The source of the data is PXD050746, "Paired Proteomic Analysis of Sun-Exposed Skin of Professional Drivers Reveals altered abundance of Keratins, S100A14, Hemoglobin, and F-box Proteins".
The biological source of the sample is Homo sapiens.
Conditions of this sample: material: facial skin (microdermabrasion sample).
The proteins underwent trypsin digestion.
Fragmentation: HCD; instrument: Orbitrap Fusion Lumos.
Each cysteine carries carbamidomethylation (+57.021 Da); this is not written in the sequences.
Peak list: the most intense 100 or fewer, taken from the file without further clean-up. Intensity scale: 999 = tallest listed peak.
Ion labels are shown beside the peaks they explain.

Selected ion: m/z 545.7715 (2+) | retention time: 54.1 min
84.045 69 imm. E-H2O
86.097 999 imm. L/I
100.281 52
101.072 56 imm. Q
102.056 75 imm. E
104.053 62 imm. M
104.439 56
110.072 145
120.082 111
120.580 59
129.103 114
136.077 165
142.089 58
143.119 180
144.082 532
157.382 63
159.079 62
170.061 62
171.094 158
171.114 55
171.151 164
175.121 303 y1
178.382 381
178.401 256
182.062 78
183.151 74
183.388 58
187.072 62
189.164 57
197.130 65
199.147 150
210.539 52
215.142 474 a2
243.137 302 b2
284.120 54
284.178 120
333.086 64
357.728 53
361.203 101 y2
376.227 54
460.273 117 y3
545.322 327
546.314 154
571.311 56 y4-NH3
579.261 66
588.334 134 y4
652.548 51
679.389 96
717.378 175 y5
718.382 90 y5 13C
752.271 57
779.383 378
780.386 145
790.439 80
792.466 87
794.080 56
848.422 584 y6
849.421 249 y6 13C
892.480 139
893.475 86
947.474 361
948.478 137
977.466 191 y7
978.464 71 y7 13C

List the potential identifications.
LEMEQVWR (prob. 0.99)

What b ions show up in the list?
b2.